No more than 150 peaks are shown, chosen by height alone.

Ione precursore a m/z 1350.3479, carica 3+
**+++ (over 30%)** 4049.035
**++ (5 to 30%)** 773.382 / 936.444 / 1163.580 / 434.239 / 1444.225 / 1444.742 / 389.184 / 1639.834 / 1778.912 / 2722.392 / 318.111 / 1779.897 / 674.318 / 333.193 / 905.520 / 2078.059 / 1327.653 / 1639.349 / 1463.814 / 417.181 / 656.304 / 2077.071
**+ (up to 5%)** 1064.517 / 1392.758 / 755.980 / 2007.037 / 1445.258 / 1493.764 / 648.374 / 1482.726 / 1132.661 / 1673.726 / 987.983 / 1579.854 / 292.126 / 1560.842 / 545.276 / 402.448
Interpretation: MEGVKEVYQVYGVYDIVAQVEADAMEKVKETITWK (99%)
Mods: none; Elemental formula: C183H286N42O57S2; Calculated mass: 4048.0213 Da; Precursor error: +0.1 ppm; Intensity explained: 75%; Bond coverage: 18 of 34; Source protein: Putative transcriptional regulator, AsnC family (NVIE_029220, A0A060HPZ5); Position in protein: 25-59; Protein's organism: Nitrososphaera viennensis; Measured neutral mass: 4048.022 Da; Order not shown by the fragments: M1-G3, Y11-V13, Y14-V17, A18-V20, E21-D23, M25-E26, K27-V28, K29-E30, T31-I32, W34-K35
Fragment assignments: 333.193 y2, 434.239 y3, 648.374 y5, 905.520 y7, 1132.661 y9, 1392.758 y11, 1463.814 y12, 1778.912 y15, 2077.071 y18, 318.111 b3, 417.181 b4, 545.276 b5, 674.318 b6, 773.382 b7, 936.444 b8, 1064.517 b9, 1163.580 b10, 1482.726 b13, 1560.842 y13-H2O, 656.304 b6-H2O, 389.184 a4, 4049.035 precursor, 2078.059 y18+i

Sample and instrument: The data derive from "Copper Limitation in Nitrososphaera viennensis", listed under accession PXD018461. This one is from Nitrososphaera viennensis EN76. Experimental condition: strain: EN76; material: cells; treatment: copper limitation (TETA chelator); time: 13 days; extract: TRIzol protein extract. The digestion used trypsin. Run on Q Exactive Plus. The peak lists were processed by MaxQuant, which moves fragments of known charge to their 1+ m/z.